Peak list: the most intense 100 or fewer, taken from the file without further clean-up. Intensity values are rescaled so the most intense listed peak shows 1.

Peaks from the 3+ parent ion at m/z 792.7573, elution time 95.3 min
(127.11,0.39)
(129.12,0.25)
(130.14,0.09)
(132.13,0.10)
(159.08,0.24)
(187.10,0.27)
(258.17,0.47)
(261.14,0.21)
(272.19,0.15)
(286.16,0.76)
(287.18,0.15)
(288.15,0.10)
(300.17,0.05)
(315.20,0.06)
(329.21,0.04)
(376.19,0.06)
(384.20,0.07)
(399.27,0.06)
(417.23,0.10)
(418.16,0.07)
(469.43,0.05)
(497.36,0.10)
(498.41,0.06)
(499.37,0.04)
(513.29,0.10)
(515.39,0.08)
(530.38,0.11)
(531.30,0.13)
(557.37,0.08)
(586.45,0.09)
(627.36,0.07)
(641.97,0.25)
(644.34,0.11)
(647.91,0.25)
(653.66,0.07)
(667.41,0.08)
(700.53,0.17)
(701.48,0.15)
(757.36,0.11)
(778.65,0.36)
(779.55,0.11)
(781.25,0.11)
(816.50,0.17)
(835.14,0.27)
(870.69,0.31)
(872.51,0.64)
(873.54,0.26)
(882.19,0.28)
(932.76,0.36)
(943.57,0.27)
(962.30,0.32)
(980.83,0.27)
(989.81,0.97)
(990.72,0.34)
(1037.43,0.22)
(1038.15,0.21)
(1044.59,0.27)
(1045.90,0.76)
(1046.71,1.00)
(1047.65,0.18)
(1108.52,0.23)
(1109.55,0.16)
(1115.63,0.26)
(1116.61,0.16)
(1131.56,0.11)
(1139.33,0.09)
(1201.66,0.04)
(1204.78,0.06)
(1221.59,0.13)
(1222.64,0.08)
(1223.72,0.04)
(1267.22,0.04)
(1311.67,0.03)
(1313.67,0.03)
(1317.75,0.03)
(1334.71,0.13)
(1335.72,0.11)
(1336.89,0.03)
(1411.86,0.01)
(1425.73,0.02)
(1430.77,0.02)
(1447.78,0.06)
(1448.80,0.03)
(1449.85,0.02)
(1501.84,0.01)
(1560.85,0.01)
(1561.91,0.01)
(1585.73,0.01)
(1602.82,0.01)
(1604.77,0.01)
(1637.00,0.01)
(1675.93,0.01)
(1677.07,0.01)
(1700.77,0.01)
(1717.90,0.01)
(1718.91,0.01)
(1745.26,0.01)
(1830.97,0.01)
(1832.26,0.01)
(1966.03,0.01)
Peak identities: y2 +NK at 261.14, y3 +D at 376.19, y5 +YQ at 667.41, y9 at 1108.52, y10 +I at 1221.59, y11 +L at 1334.71, y12 +I at 1447.78, y13 +I at 1560.85, y13 2+ at 781.25, y14 +D at 1675.93, y15 2+ +S at 882.19, y16 2+ +T at 932.76, y17 2+ +N at 989.81, y18 2+ +I at 1045.90, y19 2+ +W at 1139.33, b2 +VW at 286.16, b3 +I at 399.27, b4 +N at 513.29, b7 +TSD at 816.50, b19 2+ at 1115.63, y1-H2O at 129.12, y11-NH3 at 1317.75, a2 at 258.17, immonium W at 159.08, y9 isotope at 1109.55, y10 isotope at 1222.64, y11 isotope at 1335.72, y12 isotope at 1448.80
ID: VWINTSDIILIGLRDYQDNK
Est. probability: 99%
Runners-up: none found
Mods: none
Formula: C107H170N28O33
Theoretical neutral mass: 2375.2485 Da
Cleavages seen: 15 of 19
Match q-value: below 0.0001
Measured neutral mass: 2375.250 Da
Residues the ladder does not order: G12-D15, Y16-Q17

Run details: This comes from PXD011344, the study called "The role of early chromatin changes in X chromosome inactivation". Taxon: Mus musculus. Conditions of this sample: strain: TX1072 female embryonic stem cell line or derived clone; material: embryonic stem cell nuclear extract; extract: anti-FLAG immunoprecipitation, on-bead digest. Proteins were proteolysed with trypsin. Instrument: Orbitrap Fusion, HCD. Low-resolution MS/MS; allow 0.5 m/z on fragment masses.